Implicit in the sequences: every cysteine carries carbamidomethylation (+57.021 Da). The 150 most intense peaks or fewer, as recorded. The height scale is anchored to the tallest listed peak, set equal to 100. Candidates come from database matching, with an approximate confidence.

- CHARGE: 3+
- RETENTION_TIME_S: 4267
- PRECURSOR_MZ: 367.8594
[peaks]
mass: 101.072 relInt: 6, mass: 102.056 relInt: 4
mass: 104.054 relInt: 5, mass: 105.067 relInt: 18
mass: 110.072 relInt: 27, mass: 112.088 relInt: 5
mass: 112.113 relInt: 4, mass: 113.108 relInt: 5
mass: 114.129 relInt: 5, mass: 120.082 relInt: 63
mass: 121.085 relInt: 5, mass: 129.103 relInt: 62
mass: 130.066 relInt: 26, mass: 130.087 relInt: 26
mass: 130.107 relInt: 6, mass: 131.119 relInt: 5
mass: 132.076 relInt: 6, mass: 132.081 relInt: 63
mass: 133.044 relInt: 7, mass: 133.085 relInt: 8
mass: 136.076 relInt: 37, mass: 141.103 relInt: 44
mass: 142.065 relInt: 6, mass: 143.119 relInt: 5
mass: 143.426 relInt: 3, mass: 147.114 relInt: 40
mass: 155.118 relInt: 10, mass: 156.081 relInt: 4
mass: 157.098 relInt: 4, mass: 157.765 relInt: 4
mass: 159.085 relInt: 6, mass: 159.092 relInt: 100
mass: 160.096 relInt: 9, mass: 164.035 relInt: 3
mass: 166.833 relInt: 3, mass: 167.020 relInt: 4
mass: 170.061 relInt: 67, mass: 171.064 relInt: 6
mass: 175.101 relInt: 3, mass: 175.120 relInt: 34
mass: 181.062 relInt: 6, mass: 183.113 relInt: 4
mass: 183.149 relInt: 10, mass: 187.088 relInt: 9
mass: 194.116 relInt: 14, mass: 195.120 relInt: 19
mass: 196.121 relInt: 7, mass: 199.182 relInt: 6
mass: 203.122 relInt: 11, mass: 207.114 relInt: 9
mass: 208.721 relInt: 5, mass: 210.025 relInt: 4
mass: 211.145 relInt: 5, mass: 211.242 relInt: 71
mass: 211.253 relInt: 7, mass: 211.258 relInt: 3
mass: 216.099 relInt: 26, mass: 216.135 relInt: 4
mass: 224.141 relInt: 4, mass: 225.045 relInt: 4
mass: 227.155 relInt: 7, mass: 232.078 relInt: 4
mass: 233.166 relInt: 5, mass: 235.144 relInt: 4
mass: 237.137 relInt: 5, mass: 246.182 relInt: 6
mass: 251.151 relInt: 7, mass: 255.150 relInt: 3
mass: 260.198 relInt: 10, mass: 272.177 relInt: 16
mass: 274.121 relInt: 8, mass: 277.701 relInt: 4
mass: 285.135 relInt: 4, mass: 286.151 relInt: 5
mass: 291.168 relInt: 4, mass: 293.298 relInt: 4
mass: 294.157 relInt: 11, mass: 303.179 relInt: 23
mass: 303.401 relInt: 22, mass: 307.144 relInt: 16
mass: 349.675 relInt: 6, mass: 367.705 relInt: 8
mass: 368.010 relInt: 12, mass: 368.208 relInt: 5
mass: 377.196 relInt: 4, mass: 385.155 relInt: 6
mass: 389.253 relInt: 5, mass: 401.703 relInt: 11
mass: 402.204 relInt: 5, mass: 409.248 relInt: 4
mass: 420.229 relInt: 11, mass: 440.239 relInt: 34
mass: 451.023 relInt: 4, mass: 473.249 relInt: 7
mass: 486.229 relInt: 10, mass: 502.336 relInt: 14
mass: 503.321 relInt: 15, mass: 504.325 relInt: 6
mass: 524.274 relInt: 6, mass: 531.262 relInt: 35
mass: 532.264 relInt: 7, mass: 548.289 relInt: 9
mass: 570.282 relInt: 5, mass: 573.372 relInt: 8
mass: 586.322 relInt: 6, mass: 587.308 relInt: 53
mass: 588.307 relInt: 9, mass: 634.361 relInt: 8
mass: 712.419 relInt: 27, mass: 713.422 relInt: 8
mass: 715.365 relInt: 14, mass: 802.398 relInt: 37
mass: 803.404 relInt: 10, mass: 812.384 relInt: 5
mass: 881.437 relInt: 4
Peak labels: 175.120 -> y1, 303.179 -> y2, 440.239 -> y3, 587.308 -> y4, 294.157 -> y4²⁺, 715.365 -> y5, 802.398 -> y6, 401.703 -> y6²⁺, 286.151 -> y2-NH3, 570.282 -> y4-NH3, 349.675 -> y5-NH3²⁺, 486.229 -> y7-NH3²⁺, 272.177 -> a2, 101.072 -> imm(Q), 110.072 -> imm(H), 112.088 -> imm(R-NH3), 120.082 -> imm(F), 159.092 -> imm(W), 121.085 -> imm(F) isotope, 160.096 -> imm(W) isotope, 402.204 -> y6²⁺ isotope, 588.307 -> y4 isotope, 803.404 -> y6 isotope
Proposed sequence: LWSQFHQR (98%)
Molecular formula: C51H72N16O12
Calculated monoisotopic mass: 1100.5516 Da
Precursor mass error: +4.4 ppm
Backbone bonds with an ion: 6 of 7
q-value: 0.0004

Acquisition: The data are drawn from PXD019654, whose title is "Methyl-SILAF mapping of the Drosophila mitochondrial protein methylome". The sample originates from Drosophila melanogaster. Cleavage enzyme: trypsin. Fragmentation method: HCD.